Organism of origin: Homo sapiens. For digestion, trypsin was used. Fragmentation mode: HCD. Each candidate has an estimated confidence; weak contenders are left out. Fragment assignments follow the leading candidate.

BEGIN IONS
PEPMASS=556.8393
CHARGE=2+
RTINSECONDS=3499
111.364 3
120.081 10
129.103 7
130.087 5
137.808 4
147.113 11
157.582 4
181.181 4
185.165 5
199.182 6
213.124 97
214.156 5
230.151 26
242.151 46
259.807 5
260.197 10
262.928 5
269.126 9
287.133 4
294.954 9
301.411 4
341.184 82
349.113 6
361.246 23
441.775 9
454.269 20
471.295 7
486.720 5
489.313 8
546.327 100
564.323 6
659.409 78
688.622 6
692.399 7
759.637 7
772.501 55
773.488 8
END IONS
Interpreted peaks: 129.103 -> y1-H2O, 130.087 -> y1-NH3, 147.113 -> y1, 213.124 -> b2, 214.156 -> LQ-CO internal, 242.151 -> LQ internal, 260.197 -> y2, 341.184 -> b3, 361.246 -> y3, 441.775 -> y8-H2O 2+, 454.269 -> b4, 471.295 -> y4-H2O, 546.327 -> y5, 659.409 -> y6, 772.501 -> y7
Possible peptides:
* [Acetyl]-GLQILGQTLK | confident
Molecular formula: C50H89N13O15
Bond coverage: 7 of 9